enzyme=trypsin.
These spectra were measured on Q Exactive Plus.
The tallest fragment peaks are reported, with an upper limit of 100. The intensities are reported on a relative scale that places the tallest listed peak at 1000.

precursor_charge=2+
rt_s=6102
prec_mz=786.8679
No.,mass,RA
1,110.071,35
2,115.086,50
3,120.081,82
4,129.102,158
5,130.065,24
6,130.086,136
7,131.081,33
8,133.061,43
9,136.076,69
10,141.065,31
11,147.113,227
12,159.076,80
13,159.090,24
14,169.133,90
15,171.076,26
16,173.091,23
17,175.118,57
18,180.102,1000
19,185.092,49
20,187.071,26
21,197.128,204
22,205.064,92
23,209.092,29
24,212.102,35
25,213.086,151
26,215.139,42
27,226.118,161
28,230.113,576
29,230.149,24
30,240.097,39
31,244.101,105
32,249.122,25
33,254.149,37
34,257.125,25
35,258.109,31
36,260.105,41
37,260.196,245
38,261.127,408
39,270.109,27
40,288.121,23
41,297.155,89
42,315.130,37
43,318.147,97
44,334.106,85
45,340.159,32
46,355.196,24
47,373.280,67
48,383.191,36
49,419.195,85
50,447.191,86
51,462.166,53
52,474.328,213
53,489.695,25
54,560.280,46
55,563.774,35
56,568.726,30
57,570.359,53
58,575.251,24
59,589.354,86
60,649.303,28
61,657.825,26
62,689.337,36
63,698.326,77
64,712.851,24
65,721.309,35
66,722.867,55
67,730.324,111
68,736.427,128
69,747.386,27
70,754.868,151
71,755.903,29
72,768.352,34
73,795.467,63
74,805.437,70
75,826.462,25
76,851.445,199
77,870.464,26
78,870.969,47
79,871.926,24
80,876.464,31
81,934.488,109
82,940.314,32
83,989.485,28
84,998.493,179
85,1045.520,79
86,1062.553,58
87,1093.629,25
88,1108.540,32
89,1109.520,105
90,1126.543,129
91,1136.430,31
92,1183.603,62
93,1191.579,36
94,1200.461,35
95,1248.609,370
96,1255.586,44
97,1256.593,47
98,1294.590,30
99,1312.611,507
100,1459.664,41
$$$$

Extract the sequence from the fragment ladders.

Precursor m/z 786.8679, charge 2+, neutral mass 1571.721 Da.

Stepping through the y ions from the C-terminus, beginning from water plus a proton (19.018):
y1 147.113: +128.095 = K
y2 260.196: +113.083 = L/I
y3 373.280: +113.084 = L/I
y4 474.328: +101.048 = T
y5 589.354: +115.026 = D
y6 736.427: +147.073 = F
y7 851.445: +115.018 = D
y8 998.493: +147.048 = M(+15.99)
y9 1126.543: +128.050 = Q
y10 1255.586: +129.043 = E
y11 1312.611: +57.025 = G
How far from the last y ion to MH+? 260.12 = a gap, perhaps L/I + M(+15.99), or P + Y

b ladder from the N-terminus, baseline proton = 1.007:
b2 261.127: +260.120 = a gap, perhaps L/I + M(+15.99), or P + Y
b3 318.147: +57.020 = G
b4 447.191: +129.044 = E
b5 575.251: +128.060 = Q
b ion 1200.461: +625.210 = a stretch that the mass alone does not identify
What is left from the last b ion to MH+ less water: 354.26 = a stretch that the mass alone does not identify

What the steps support is <gap 260.120>GEQM(ox)DFDTLLK; they leave the rest open. Read L as L or I.

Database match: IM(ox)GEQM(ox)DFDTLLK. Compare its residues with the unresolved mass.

IM(ox) weighs 260.119, for the gap of 260.120.
The whole peptide comes to 1571.721 Da, against 1571.721 measured.

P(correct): 99%
Fragment ions:
- y11, 1312.611
- b2, 261.127
- y11-CH4SO, 1248.609
- y2, 260.196
- y1, 147.113
- y4, 474.328
- b2-CH4SO, 197.128
- y7, 851.445
- y8, 998.493
- y1-H2O, 129.102
- p-CH4SO^2, 754.868
- y1-NH3, 130.086
- y9, 1126.543
- y6, 736.427
- y12^2, 730.324
- y8-CH4SO, 934.488
- y9-NH3, 1109.520
- b3, 318.147
- b4, 447.191
- y5, 589.354
- a4, 419.195
- internal M(ox)GE, 334.106
- immonium F, 120.081
- y12-CH4SO^2, 698.326
- y3, 373.280
- y9-CH4SO, 1062.553
- internal M(ox)GEQ, 462.166
- y10 13C, 1256.593
- y10, 1255.586
- internal GEQ, 315.130
- b3-CH4SO, 254.149
- b4-CH4SO, 383.191
- b10, 1200.461
- y9^2, 563.774
- y9-H2O, 1108.540
- y11-H2O, 1294.590
- b5, 575.251